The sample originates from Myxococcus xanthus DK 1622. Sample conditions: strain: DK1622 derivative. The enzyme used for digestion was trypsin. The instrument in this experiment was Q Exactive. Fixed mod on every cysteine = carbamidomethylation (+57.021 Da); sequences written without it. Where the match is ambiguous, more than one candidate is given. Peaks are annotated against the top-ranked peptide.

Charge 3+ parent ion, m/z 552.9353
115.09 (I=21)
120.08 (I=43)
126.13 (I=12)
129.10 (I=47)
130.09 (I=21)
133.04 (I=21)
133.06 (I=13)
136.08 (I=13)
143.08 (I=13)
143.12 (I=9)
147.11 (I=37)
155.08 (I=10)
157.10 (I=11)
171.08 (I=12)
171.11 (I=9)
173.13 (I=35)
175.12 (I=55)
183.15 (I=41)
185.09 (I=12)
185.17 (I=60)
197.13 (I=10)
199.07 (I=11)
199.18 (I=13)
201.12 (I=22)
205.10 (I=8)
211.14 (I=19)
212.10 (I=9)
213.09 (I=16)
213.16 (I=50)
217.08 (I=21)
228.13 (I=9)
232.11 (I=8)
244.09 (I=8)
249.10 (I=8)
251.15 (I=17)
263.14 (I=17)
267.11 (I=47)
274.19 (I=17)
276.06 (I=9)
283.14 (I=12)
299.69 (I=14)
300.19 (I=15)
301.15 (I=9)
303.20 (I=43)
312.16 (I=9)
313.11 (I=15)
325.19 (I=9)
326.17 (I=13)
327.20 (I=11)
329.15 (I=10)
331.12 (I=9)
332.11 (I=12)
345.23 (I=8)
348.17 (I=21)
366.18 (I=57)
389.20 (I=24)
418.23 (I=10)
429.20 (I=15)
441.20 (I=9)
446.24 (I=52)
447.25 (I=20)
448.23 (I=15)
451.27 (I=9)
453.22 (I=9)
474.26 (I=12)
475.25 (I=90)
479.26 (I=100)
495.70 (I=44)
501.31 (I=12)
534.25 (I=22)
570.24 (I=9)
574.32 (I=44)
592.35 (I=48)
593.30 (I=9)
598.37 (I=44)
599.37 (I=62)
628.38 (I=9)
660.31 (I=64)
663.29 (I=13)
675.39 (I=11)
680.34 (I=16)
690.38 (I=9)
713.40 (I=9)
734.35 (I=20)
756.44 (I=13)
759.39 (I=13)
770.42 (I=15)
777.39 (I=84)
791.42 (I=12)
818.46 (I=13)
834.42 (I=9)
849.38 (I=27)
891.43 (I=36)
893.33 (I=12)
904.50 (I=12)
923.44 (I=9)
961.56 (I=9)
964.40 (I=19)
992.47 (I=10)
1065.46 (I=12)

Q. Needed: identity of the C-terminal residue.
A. K (lysine).

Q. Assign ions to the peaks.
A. {"y1 +K": 147.11, "y3 +GV": 303.20, "y4 +D": 418.23, "y5 +G": 475.25, "y6 +V": 574.32, "y7 +C": 734.35, "y8 +D": 849.38, "y9 +D": 964.40, "y10 +T": 1065.46, "b2 +HE": 267.11, "b3 +V": 366.18, "b4 +I": 479.26, "b5 +L": 592.35, "b8 +TDD": 923.44, "y1-H2O": 129.10, "y1-NH3": 130.09, "b2-H2O": 249.10, "b3-H2O": 348.17, "b6-H2O": 675.39, "b8-H2O 2+": 453.22, "a4": 451.27, "internal-VGDG": 329.15, "internal-TDD": 332.11, "immonium C(cam)": 133.04}

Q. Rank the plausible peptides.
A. HEVILTDDCVGDGVK, 0.99
Probably mixed in: GGESIPDLCR (2+, m/z 552.26): y1 175.12, b3 244.09, b4 331.12, y3 448.23, y5 660.31